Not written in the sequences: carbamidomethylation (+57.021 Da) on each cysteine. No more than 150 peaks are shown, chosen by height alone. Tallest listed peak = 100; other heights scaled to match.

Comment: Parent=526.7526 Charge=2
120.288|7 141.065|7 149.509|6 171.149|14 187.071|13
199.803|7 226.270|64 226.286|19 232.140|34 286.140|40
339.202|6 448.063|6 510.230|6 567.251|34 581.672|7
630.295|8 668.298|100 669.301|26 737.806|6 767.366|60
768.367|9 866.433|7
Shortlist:
#1 ADVVTGYDGR 0.99
Monoisotopic mass: 1051.4934 Da; Bond coverage: 6 of 9; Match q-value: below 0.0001; From protein: Gbp1p (GBP1, Q39568); Position in protein: 172-181; Order not fixed by the main ion series: A1-D2, Y7-D8, G9-R10
What each peak is: 187.071 b2; 232.140 y2; 286.140 b3; 510.230 y4; 567.251 y5; 668.298 y6; 669.301 y6 iso1; 767.366 y7; 768.367 y7 iso1; 866.433 y8

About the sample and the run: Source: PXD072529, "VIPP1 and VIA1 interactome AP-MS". Species listed for the study: Synechocystis sp. PCC 6803 and Chlamydomonas reinhardtii. Conditions of this sample: extract: co-immunoprecipitation eluate, in-gel trypsin digest. Digestion enzyme: trypsin. Fragment ions were generated by HCD.